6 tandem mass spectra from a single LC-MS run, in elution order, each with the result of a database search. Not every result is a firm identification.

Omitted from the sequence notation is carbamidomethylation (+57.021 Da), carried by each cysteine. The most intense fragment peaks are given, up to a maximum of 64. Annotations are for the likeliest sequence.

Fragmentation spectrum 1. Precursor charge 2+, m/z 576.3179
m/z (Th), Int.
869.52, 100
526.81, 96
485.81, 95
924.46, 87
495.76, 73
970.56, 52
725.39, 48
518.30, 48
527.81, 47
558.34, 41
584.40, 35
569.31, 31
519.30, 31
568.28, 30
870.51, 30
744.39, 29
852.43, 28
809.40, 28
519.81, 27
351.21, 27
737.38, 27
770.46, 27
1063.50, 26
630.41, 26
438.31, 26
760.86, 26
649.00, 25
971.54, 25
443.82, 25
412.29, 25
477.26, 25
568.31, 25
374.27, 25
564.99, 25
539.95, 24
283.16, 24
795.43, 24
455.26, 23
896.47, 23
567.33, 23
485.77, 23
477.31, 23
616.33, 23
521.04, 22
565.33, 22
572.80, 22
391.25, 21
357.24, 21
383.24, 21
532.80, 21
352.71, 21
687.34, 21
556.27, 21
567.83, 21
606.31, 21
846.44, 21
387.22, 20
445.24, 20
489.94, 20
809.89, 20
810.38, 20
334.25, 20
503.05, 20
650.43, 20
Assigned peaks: y2 +TY = 283.16; y5 +GEV = 568.28; y7 +KV = 795.43; y8 +E = 924.46; y9++ +K = 526.81; b3 +VKE = 357.24; b5 +KV = 584.40; b7 +GE = 770.46; b8 +V = 869.52; b9 +T = 970.56; b9++ = 485.81; b8 iso1 = 870.51; b9 iso1 = 971.54
Plausible peptides:
* VKEKVGEVTY (99%)
Modified residues: none
Elemental formula: C52H86N12O17
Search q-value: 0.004

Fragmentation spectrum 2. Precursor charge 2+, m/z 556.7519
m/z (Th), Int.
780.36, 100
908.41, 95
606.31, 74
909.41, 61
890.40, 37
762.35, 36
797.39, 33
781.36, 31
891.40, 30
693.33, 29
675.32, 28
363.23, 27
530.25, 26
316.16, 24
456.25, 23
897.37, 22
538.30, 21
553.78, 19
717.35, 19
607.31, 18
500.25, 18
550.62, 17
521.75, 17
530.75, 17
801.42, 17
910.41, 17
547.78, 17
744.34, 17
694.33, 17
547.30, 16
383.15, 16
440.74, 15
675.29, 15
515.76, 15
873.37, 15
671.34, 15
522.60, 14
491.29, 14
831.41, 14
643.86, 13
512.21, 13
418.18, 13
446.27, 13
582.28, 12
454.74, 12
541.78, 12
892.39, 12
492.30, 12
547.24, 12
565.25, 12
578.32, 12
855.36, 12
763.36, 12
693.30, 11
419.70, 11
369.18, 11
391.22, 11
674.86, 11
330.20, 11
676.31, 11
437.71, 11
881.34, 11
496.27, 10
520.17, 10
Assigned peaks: y7 = 897.37; b3 +SKF = 363.23; b4 +Q = 491.29; b5 +D = 606.31; b6 +S = 693.33; b7 +S = 780.36; b8 +Q = 908.41; y2-NH3 = 316.16; b6-H2O = 675.32; b7-H2O = 762.35; b8-H2O = 890.40; precursor-H2O++ = 547.78; b5 iso1 = 607.31; b6 iso1 = 694.33; b7 iso1 = 781.36; b8 iso1 = 909.41
Plausible peptides:
* SKFQDSSQW (99%)
Modified residues: none
Elemental formula: C49H69N13O17
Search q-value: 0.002

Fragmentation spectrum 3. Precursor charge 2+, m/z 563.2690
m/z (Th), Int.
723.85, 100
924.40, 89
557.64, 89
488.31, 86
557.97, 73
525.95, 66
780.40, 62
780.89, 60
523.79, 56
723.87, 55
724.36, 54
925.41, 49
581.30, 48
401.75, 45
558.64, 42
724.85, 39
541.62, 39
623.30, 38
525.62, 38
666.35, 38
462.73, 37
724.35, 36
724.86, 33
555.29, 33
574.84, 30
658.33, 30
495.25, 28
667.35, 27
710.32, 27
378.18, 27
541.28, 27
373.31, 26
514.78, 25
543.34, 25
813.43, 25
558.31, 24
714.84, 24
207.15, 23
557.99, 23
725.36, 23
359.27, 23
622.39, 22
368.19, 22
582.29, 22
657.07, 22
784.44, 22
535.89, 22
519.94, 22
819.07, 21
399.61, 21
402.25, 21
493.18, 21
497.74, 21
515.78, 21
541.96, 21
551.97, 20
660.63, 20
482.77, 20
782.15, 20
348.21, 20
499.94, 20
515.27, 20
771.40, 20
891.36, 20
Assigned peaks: no assignments
Plausible peptides: no peptide assigned

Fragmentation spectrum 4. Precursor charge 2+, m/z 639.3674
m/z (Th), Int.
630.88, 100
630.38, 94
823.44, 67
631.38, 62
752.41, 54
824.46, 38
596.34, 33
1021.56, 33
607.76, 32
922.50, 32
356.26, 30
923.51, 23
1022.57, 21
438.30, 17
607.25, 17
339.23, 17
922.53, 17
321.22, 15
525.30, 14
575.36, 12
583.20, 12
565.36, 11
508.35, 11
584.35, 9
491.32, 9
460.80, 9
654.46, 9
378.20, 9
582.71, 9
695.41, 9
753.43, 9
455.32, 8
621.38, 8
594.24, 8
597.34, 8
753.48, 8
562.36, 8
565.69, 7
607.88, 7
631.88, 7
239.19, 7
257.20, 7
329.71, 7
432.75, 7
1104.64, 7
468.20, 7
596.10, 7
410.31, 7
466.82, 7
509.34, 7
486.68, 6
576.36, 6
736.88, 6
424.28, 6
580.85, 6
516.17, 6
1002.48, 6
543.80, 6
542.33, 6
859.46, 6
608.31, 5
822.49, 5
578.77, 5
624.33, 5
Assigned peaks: no assignments
Plausible peptides: no peptide assigned

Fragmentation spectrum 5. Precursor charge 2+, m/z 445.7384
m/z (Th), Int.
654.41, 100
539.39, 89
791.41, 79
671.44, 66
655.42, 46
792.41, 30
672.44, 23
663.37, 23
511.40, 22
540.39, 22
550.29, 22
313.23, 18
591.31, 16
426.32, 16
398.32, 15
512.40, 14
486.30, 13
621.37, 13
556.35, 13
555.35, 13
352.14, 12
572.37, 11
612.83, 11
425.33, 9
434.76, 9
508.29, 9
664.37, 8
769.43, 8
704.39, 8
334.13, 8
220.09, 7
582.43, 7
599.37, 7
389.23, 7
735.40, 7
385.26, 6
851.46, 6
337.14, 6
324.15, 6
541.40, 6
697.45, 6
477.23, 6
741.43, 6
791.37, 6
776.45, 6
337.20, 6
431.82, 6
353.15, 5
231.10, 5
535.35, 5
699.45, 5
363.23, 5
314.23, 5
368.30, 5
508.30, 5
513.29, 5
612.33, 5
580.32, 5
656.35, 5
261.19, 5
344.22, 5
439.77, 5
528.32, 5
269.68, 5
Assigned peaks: no assignments
Plausible peptides: unidentified

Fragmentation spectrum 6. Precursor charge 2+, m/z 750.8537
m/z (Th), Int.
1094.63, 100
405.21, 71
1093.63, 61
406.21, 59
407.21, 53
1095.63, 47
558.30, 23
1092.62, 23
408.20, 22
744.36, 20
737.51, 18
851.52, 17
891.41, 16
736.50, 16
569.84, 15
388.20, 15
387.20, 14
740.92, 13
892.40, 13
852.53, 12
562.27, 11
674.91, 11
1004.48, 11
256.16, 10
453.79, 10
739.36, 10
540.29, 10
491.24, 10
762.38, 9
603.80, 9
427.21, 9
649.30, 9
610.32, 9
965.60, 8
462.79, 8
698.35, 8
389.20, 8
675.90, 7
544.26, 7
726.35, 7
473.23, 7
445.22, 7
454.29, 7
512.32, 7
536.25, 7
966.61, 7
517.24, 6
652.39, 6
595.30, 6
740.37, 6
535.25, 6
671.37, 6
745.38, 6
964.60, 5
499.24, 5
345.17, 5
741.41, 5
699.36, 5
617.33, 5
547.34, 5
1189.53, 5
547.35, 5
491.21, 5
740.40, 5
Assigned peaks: y5 = 610.32; y6 +E = 739.36; b5 = 491.24; b6 +A = 562.27; b7 +S = 649.30; b8 +I = 762.38; b9 +E = 891.41; b10 +I = 1004.48; b4-H2O = 345.17; b5-H2O = 473.23; b6-H2O = 544.26; b8-H2O = 744.36; b12-NH3 = 1189.53; y6 iso1 = 740.37
Plausible peptides:
* SSSTQASIEIDSLY (90%)
Modified residues: none
Elemental formula: C63H101N15O27
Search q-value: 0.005

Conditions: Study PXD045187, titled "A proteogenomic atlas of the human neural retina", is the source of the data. This one is from Homo sapiens. Sample details: material: neural retina; clinical group: healthy (no visual impairment). Digest: chymotrypsin. Analysis was carried out on timsTOF Pro 2. Expect fragment mass errors of up to 0.5 m/z.